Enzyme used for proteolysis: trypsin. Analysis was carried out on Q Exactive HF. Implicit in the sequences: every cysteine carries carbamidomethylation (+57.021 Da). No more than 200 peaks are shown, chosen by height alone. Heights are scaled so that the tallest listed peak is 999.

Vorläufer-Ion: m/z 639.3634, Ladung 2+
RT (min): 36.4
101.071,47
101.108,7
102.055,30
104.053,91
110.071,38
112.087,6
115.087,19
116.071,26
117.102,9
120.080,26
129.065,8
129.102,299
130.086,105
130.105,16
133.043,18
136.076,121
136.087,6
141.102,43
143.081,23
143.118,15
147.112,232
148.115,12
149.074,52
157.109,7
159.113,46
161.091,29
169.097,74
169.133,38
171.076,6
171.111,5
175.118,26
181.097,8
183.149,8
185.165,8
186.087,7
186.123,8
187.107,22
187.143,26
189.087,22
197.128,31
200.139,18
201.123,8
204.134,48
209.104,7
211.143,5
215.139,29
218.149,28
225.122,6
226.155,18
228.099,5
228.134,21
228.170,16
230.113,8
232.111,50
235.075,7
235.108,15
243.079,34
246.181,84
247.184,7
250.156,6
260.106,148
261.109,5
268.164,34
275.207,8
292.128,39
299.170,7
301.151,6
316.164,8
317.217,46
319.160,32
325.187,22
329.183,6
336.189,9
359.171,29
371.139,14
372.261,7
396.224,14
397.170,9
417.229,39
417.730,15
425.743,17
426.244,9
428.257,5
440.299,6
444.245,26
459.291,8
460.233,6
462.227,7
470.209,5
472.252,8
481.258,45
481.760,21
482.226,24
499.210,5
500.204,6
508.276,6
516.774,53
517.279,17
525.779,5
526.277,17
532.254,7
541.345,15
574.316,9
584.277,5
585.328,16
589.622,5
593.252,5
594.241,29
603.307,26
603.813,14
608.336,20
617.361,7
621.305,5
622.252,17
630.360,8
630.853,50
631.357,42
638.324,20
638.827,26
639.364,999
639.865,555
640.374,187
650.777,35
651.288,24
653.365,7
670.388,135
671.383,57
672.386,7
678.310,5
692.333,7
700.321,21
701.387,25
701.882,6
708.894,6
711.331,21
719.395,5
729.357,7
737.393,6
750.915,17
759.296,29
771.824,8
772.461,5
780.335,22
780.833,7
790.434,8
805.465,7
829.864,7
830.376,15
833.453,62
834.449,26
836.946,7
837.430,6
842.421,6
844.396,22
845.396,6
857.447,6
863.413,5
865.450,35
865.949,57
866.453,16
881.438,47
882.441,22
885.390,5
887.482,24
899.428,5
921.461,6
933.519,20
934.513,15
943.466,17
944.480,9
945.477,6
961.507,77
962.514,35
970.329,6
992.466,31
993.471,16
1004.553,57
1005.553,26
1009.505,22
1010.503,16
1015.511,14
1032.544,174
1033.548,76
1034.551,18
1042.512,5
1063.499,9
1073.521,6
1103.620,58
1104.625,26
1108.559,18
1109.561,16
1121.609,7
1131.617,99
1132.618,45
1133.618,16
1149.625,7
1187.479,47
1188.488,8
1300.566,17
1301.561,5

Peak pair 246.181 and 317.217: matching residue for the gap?
Gap: 71.036 | Match: alanine (A) | Residue mass: 71.037

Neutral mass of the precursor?
Neutral mass = 2 × (m/z − 1.00728) = 1276.712 Da.

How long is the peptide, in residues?
Residues: 11.

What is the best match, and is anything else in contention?
1. RLGLTEYQAVK (99%)

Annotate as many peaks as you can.
101.071 Q immonium | 101.108 K immonium | 102.055 E immonium | 112.087 R-NH3 immonium | 129.102 y1-H2O | 130.086 y1-NH3 | 130.105 y1-H2O isotope | 136.076 Y immonium | 147.112 y1 | 148.115 y1 isotope | 228.170 y2-H2O | 246.181 y2 | 247.184 y2 isotope | 299.170 int(QAV) | 317.217 y3 | 417.229 b7(2+) | 417.730 b7(2+) isotope | 440.299 b4 | 472.252 b8-H2O(2+) | 481.258 b8(2+) | 481.760 b8(2+) isotope | 516.774 b9(2+) | 517.279 b9(2+) isotope | 541.345 b5 | 608.336 y5 | 630.360 p-H2O(2+) | 630.853 p-NH3(2+) | 631.357 p-NH3(2+) isotope | 639.364 p(2+) | 639.865 p(2+) isotope | 653.365 b6-NH3 | 670.388 b6 | 833.453 b7 | 834.449 b7 isotope | 933.519 a8 | 961.507 b8 | 962.514 b8 isotope | 1004.553 a9 | 1005.553 a9 isotope | 1015.511 b9-NH3 | 1032.544 b9 | 1033.548 b9 isotope | 1034.551 b9 2nd isotope | 1103.620 a10 | 1104.625 a10 isotope | 1121.609 y10 | 1131.617 b10 | 1132.618 b10 isotope | 1133.618 b10 2nd isotope